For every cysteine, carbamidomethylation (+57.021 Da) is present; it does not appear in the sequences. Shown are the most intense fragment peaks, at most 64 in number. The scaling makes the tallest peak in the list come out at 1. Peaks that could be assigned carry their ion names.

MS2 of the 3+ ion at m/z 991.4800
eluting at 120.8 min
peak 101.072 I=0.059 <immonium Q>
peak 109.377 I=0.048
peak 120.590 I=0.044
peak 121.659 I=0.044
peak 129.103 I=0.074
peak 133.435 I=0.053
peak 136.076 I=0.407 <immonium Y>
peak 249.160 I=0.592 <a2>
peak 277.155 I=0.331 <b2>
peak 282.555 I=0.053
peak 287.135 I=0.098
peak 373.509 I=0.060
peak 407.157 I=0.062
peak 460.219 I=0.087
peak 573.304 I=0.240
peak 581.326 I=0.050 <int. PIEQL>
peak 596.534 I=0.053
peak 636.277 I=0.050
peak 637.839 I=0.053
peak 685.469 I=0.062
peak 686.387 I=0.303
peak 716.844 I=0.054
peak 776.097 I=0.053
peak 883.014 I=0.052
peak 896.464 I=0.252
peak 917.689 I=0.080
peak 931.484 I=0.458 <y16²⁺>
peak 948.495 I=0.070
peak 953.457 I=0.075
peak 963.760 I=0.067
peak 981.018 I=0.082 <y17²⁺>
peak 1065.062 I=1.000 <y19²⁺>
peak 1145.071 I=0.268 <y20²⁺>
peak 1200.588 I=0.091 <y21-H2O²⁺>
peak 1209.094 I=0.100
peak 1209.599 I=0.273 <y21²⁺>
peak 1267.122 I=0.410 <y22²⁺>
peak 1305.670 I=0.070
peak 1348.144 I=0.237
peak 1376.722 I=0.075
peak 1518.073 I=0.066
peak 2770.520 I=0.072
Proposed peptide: YIYDQ[Deamidated]CPAVAGYGPIEQLPDYNRIR, 85%
Chemical formula: C134H198N34O41S; Theoretical neutral mass: 2971.4174 Da; Bonds covered: 7 of 24; Protein: Cytochrome b-c1 complex subunit 1, mitochondrial (UQCRC1, P31930); Neutral mass: 2971.418 Da; Residues the ladder does not order: Y1-I2, P7-A8, A10-R25

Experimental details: This sample is of Homo sapiens origin. Recorded for this sample: strain: K562; material: nuclear fraction; extract: total protein; method: nanoLC-MS/MS Q Exactive Plus, data-dependent; fraction: unfractionated. Proteins were digested with trypsin. Fragmentation = HCD.